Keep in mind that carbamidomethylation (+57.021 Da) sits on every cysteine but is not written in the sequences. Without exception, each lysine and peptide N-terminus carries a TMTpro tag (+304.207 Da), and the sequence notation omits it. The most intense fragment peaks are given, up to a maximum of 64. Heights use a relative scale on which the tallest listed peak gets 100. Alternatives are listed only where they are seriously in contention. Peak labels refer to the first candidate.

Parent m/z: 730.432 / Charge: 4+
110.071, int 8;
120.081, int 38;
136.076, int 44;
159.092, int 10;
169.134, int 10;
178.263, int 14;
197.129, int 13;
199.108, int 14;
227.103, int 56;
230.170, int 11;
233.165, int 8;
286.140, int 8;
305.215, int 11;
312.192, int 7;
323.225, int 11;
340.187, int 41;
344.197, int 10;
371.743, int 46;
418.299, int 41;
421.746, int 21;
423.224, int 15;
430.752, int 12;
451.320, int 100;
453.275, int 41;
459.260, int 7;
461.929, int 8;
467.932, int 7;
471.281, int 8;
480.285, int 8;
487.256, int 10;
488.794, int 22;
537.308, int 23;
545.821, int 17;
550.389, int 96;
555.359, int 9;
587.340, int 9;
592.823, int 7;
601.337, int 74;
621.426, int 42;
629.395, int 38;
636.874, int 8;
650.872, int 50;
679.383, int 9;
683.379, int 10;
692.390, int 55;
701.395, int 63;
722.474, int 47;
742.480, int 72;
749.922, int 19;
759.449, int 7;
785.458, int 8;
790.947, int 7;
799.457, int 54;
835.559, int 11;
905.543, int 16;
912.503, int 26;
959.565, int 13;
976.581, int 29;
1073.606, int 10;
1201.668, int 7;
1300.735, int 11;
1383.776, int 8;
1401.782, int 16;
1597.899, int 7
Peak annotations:
451.320 → y1 +K
550.389 → y2 +V
621.426 → y3 +A
722.474 → y4 +T
835.559 → y5 +L
418.299 → b1 +I
555.359 → b2 +H
759.449 → b4 +GF
430.752 → b5²⁺ +T
959.565 → b6 +V
480.285 → b6²⁺
1073.606 → b7 +N
537.308 → b7²⁺
1201.668 → b8 +Q
601.337 → b8²⁺
1300.735 → b9 +V
650.872 → b9²⁺
1401.782 → b10 +T
701.395 → b10²⁺
749.922 → b11²⁺ +P
1597.899 → b12 +V
799.457 → b12²⁺
912.503 → b14²⁺ +PE
421.746 → b5-H2O²⁺
471.281 → b6-H2O²⁺
592.823 → b8-NH3²⁺
1383.776 → b10-H2O
692.390 → b10-H2O²⁺
790.947 → b12-NH3²⁺
169.134 → internal PV-CO
197.129 → internal PV
199.108 → internal TP
227.103 → internal PE
340.187 → internal PEL
423.224 → internal PVPE
487.256 → internal PELF
683.379 → internal PVPELF
110.071 → Imm-H
120.081 → Imm-F
305.215 → whole tag
Interpretation: IHGFTVNQVTPVPELFLTAVK - almost certain, 99%
Mods: only the fixed ones | Chemical formula: C125[13C]14H222N28[15N]4O35 | Theoretical neutral mass: 2917.6926 Da | Backbone bonds with an ion: 17 of 20 | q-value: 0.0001 | Taxon: Mus musculus

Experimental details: The sample was sourced from Mus musculus. Sample conditions: material: heart. The peptides come from proteins digested with trypsin. Acquisition details: instrument Orbitrap Fusion Lumos, fragmentation HCD.